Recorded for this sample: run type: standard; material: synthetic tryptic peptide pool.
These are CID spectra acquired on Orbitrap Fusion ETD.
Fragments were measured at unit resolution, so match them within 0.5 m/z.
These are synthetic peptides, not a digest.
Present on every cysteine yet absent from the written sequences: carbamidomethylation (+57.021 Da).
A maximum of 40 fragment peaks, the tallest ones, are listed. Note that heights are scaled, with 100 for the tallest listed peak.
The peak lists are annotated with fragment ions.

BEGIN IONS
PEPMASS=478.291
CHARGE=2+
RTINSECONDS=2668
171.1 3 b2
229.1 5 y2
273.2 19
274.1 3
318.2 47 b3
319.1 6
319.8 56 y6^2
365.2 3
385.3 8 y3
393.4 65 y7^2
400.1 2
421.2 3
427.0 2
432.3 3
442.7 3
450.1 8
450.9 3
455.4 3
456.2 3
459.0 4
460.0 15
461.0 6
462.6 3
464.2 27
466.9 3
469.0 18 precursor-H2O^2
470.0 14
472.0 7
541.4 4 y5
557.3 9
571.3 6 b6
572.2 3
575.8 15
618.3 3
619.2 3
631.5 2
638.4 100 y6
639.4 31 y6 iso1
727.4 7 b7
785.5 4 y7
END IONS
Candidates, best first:
1) GLFPGVRPL (99%)
Modifications: none
Chemical formula: C46H74N12O10
Share of listed intensity explained: 67%
Bonds covered: 5 of 8
Observed mass: 954.567 Da
Peptide ends: one end was not made by the enzyme
Order not shown by the fragments: G1-L2, G5-V6, P8-L9